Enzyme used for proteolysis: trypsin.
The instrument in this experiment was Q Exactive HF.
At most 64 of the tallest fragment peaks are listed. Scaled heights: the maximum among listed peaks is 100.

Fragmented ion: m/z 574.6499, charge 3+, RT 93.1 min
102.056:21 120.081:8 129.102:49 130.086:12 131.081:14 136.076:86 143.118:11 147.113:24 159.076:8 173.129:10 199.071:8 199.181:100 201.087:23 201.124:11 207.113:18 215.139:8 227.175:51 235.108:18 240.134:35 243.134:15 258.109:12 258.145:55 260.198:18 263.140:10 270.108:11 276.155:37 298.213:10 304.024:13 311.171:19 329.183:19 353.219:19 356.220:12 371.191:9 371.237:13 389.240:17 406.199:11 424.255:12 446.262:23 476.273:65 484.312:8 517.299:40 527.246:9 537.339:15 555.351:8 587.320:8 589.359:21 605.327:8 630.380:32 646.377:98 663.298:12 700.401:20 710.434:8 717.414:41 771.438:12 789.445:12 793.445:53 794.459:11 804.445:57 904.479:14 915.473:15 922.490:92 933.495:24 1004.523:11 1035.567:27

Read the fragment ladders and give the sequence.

The neutral mass is 1720.928 Da for the 3+ precursor at m/z 574.6499.

The y ions, taken from the C-terminus, build up from water plus a proton (19.018):
y1 147.113: +128.095 = K
y2 276.155: +129.042 = E
y3 389.240: +113.085 = L/I
y4 476.273: +87.033 = S
y5 589.359: +113.086 = L/I
y6 646.377: +57.018 = G
y7 717.414: +71.037 = A
y8 804.445: +87.031 = S
y9 933.495: +129.050 = E
y10 1004.523: +71.028 = A
From: last y ion; to: whole peptide (MH+); difference: 717.41 = a gap of unknown composition

Take a proton (1.007) as the start and read the b series from the N-terminus:
b2 258.145: +257.138 = maybe E + K, or R + T; order not shown
b4 484.312: +226.167 = perhaps L/I + L/I
b5 555.351: +71.039 = A
b7 789.445: +234.094 = maybe A + Y, or F + S, or H + P; order not shown

Given the precursor mass, the b ion at 555.351 and the y ion at 1004.523 break bonds that are 163.07 apart: Y

Together the steps give <257.138><226.167>AYAESAGLSLEK, with each open stretch written as its mass. Leu and Ile weigh the same, so both are written L.

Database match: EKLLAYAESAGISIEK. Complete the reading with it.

257.138 = EK (calculated 257.138)
226.167 = LL (calculated 226.168)
Total: 1720.925 Da calculated, 1720.928 Da from the precursor.

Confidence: confident
Peak annotations: 646.377 = y6 | 136.076 = Imm-Y | 476.273 = y4 | 804.445 = y8 | 258.145 = b2 | 129.102 = y1-18 | 717.414 = y7 | 276.155 = y2 | 240.134 = b2-18 | 147.113 = y1 | 933.495 = y9 | 201.087 = AE internal | 589.359 = y5 | 102.056 = a1 | 700.401 = b6-18 | 329.183 = SAGI internal | 353.219 = b3-18 | 235.108 = AY internal | 207.113 = AY-28 internal | 389.240 = y3 | 537.339 = b5-18 | 915.473 = y9-18 | 243.134 = IE internal | 131.081 = SA-28 internal | 771.438 = b7-18 | 789.445 = b7 | 130.086 = y1-17 | 1004.523 = y10 | 201.124 = IS internal | 173.129 = IS-28 internal | 298.213 = LLA internal | 215.139 = IE-28 internal | 159.076 = SA internal | 555.351 = b5 | 484.312 = b4
Likely co-fragmented peptide: ILEYIAGEIK [z=2] - 227.175 = b2 | 260.198 = y2 | 356.220 = b3 | 446.262 = y4 | 517.299 = y5 | 630.380 = y6 | 793.445 = y7 | 922.490 = y8 | 1035.567 = y9